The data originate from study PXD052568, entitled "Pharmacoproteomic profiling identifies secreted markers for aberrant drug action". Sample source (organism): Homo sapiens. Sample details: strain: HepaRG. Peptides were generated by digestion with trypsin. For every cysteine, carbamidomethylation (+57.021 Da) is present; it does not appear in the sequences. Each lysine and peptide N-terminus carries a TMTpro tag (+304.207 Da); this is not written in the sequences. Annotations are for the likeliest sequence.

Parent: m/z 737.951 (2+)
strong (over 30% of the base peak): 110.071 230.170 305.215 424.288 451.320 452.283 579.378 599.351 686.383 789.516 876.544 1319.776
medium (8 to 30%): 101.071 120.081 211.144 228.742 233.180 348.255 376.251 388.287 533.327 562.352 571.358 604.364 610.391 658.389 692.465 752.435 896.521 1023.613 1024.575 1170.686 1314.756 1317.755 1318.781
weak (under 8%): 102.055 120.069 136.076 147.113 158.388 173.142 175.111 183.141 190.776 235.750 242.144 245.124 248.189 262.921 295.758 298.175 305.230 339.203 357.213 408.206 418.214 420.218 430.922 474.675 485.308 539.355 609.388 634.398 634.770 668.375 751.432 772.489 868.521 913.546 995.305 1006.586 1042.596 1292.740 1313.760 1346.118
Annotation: 101.071 [Imm-Q], 120.081 [Imm-F], 211.144 [internal-PL], 298.175 [internal-SPL], 305.215 [tag ion], 339.203 [internal-PLQ], 424.288 [a1], 451.320 [y1], 452.283 [b1], 562.352 [y2-NH3], 571.358 [a2], 579.378 [y2], 599.351 [b2], 658.389 [a3], 668.375 [b3-H2O], 686.383 [b3], 692.465 [y3], 772.489 [y4-NH3], 789.516 [y4], 868.521 [a5], 876.544 [y5], 896.521 [b5], 1023.613 [y6], 1024.575 [b6]
Interpretation: FFSPLQK
ID confidence: 99%
Modifications: only the fixed ones; Matched intensity: 61%; Cleavages seen: 6 of 6; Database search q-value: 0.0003